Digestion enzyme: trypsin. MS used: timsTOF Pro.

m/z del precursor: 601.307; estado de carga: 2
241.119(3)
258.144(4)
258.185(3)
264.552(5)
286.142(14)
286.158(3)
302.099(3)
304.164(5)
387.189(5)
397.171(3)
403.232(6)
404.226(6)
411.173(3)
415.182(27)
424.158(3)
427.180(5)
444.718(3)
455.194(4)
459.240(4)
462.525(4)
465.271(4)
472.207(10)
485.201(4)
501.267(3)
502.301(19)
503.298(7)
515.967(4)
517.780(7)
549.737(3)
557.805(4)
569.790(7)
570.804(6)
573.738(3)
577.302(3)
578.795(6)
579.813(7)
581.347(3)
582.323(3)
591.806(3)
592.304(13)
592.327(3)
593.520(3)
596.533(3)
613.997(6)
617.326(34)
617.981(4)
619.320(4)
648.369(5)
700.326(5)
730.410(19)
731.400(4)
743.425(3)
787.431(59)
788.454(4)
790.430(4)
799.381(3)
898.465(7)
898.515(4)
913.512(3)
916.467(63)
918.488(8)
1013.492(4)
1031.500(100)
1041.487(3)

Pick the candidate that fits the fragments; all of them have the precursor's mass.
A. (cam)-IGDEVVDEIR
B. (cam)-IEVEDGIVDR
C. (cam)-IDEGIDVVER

C
b and y ions that find a matching peak: 3 for A, 3 for B and 14 for C.

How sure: 85%
Fragment assignments: 304.164 (y(2) +ER) | 403.232 (y(3) +V) | 502.301 (y(4) +V) | 617.326 (y(5) +D) | 730.410 (y(6) +I) | 787.431 (y(7) +G) | 916.467 (y(8) +E) | 1031.500 (y(9) +D) | 286.142 (b(2) +(cam)-ID) | 415.182 (b(3) +E) | 472.207 (b(4) +G) | 700.326 (b(6) +ID) | 799.381 (b(7) +V) | 898.465 (b(8) +V) | 1013.492 (y(9)-H2O) | 397.171 (b(3)-H2O) | 258.144 (a(2)) | 387.189 (a(3)) | 592.304 (precursor-H2O++) | 302.099 (DEG internal)